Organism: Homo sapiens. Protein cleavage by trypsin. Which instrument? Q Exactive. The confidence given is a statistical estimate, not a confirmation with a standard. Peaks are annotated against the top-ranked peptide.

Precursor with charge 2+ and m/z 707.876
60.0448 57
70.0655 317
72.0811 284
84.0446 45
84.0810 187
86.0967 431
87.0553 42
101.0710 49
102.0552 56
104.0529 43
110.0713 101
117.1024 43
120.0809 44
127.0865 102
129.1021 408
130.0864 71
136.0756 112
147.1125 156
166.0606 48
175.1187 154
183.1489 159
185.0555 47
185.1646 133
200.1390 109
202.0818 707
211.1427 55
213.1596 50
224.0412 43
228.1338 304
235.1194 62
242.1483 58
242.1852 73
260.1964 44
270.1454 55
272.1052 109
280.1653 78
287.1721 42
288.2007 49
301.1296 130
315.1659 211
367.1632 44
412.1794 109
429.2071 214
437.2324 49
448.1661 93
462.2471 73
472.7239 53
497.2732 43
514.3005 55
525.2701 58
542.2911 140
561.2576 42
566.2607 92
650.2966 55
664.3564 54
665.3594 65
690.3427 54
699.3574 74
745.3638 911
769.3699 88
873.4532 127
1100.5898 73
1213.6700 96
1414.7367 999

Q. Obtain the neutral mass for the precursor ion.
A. 1413.737 Da, where the mass equals 2 times (m/z − 1.00728).

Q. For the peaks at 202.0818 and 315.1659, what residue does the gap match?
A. gap=113.0841; residue=leucine or isoleucine (L/I); residue mass=113.0841

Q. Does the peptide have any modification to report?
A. Yes. Modification list: propionamide on C10.

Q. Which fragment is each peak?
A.
m/z 60.0448: a1
m/z 70.0655: immonium P
m/z 84.0446: immonium E-H2O
m/z 84.0810: immonium K-NH3
m/z 86.0967: immonium L/I
m/z 87.0553: immonium N
m/z 102.0552: immonium E
m/z 175.1187: y1
m/z 185.0555: b2-NH3
m/z 200.1390: internal-NL-CO
m/z 202.0818: b2
m/z 228.1338: internal-NL
m/z 242.1852: internal-LK
m/z 287.1721: a3
m/z 288.2007: y2
m/z 315.1659: b3
m/z 412.1794: b4-NH3
m/z 429.2071: b4
m/z 437.2324: y7^2
m/z 462.2471: y3
m/z 525.2701: b5-NH3
m/z 542.2911: b5
m/z 664.3564: y11^2
m/z 699.3574: prec-NH3^2
m/z 745.3638: y6
m/z 873.4532: y7
m/z 1100.5898: y9
m/z 1213.6700: y10
m/z 1414.7367: prec

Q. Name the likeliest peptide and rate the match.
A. SNLNLKPGEC[Propionamide]LR
Certainty: 99%
Next best: none found

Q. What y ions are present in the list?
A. y1, y2, y3, y6, y7, y9, y10 and y11.

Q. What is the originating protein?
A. Galectin-1 (LGALS1, P09382), residues 8 to 19.

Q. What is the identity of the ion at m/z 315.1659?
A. The peak at m/z 315.1659 is the ion b3, which here means the first 3 residues (SNL), charge 1+.